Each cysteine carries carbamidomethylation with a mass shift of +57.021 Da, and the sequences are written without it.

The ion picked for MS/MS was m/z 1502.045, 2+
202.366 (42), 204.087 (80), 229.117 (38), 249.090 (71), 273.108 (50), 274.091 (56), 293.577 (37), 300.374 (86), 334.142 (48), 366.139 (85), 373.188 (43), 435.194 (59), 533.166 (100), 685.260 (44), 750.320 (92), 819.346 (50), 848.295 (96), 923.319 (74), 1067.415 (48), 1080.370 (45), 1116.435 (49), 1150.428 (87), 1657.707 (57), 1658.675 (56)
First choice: DDGEMGGNFLNPFQSESYS[Phospho]PSMTM[Oxidation]S[Phospho]V
Assignment confidence: 0.45
Other contenders: DDGEMGGNFLNPFQSES[Phospho]YSPSMTM[Oxidation]S[Phospho]V (0.05)
Peaks accounted for (top candidate): 533.166 y4, 848.295 y7, 750.320 y7-H3PO4, 1150.428 b11, 923.319 b9, 249.090 internal-TM[Oxidation], 435.194 y4-H3PO4, 334.142 y3-H3PO4, 1080.370 y9-H3PO4, 373.188 internal-PFQ

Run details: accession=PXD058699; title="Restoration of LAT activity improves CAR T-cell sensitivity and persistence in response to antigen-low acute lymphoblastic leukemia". The sample under study is from Homo sapiens. Protease for the digest: trypsin. MS used: Q Exactive HF-X. Fragment peaks have been charge-reduced to 1+ wherever their charge could be determined.